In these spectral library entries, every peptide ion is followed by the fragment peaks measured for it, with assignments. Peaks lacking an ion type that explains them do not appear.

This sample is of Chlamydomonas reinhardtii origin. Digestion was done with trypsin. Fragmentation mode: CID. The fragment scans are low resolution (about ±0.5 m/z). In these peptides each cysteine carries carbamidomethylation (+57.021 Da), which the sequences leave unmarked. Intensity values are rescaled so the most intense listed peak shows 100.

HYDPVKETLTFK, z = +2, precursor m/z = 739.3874
273.18 11 a2
301.13 25 b2
395.24 6 y3
398.13 28 b3-H2O
399.23 7 b3-H2O M+1
416.14 33 b3
417.16 6 b3 M+1
531.99 17 y9^2+
609.31 14 y5
612.27 11 b5
666.47 8 b11^2+
712.37 14 a6
720.43 9 y6-H2O
721.34 66 y6-NH3
722.29 100 b6-H2O
723.28 31 b6-H2O M+1
730.24 47 prec-H2O^2+
851.47 7 b7-H2O
866.56 10 y7
1044.64 6 y9-H2O
1062.63 88 y9
1063.65 51 y9 M+1
1083.54 7 b9
1084.51 6 b9 M+1
1159.64 6 y10-H2O
1177.69 65 y10
1178.64 45 y10 M+1
1184.68 9 b10
1185.57 6 b10 M+1
1340.76 12 y11
1341.74 11 y11 M+1
Posterior probability: 0.99

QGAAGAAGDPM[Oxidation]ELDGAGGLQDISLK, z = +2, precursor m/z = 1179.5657
368.24 7 b5-NH3
439.22 7 b6-NH3
681.23 19 b9-H2O
699.37 17 b9
703.39 6 y6
830.66 10 y16^2+
916.74 10 y18^2+
930.57 29 y9
931.60 9 y9 M+1
1055.35 6 b12-NH3
1058.64 49 y11
1059.56 16 y11 M+1
1072.52 7 b12
1115.58 21 y24^2+
1282.64 12 b14-H2O
1283.72 7 b14-H2O M+1
1286.70 13 y13
1287.79 7 y13 M+1
1300.51 18 b14
1301.56 7 b14 M+1
1340.66 7 b15-NH3
1397.74 6 y14-H2O
1411.58 9 b16-NH3
1412.44 6 b16-NH3 M+1
1415.89 10 y14
1428.64 6 b16
1467.75 6 b17-H2O
1485.62 7 b17
1542.60 10 b18
1641.78 7 y16-H2O
1655.82 6 b19
1659.83 100 y16
1660.87 37 y16 M+1
1774.88 9 y17
1831.91 17 y18
1832.81 11 y18 M+1
1902.92 9 y19
1904.02 9 y19 M+1
Posterior probability: 0.99

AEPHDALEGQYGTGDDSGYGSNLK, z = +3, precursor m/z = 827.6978
518.37 63 y5
634.88 36 b12^2+
635.82 50 y13^2+
681.32 66 y6
685.41 54 b13^2+
717.45 89 y14^2+
734.51 57 b7
738.36 52 y7
739.31 25 y7 M+1
771.27 41 b15^2+
781.49 31 y15^2+
863.43 82 b8
864.40 24 b8 M+1
874.40 33 y17^2+
940.38 72 y9
941.40 24 y9 M+1
982.66 37 b19^2+
1048.47 89 b10
1049.46 34 b10 M+1
1055.60 59 y10
1112.43 100 y11
1113.46 65 y11 M+1
1211.60 53 b11
1212.56 38 b11 M+1
1213.60 45 y12
1270.61 75 y13
1271.59 45 y13 M+1
1433.60 28 y14
Posterior probability: 0.99

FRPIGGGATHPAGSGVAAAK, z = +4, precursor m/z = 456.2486
360.20 44 y4
414.79 77 y10^2+
514.29 81 b4
533.92 93 y12^2+
569.47 70 y13^2+
571.28 85 b5
572.34 25 b5 M+1
626.55 56 y15^2+
628.29 27 b6
655.01 100 y16^2+
682.44 49 b15^2+
Posterior probability: 0.99

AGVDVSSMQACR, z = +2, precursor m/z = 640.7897
325.14 3 b4-H2O
335.12 9 y2
343.14 18 b4
406.18 19 y3
414.30 15 a5
424.25 3 b5-H2O
442.19 22 b5
443.20 3 b5 M+1
516.24 4 y4-H2O
529.30 9 b6
534.25 23 y4
535.22 5 y4 M+1
605.25 12 y11^2+
616.26 7 b7
631.52 54 prec-H2O^2+
665.22 15 y5
666.20 4 y5 M+1
729.28 6 b8-H2O
747.32 7 b8
752.29 34 y6
753.39 11 y6 M+1
839.36 100 y7
840.32 34 y7 M+1
857.43 4 b9-H2O
875.38 12 b9
876.36 3 b9 M+1
938.37 20 y8
939.34 6 y8 M+1
946.37 8 b10
947.40 4 b10 M+1
1053.50 19 y9
1054.41 6 y9 M+1
1106.48 7 b11
1107.53 3 b11 M+1
Posterior probability: 0.99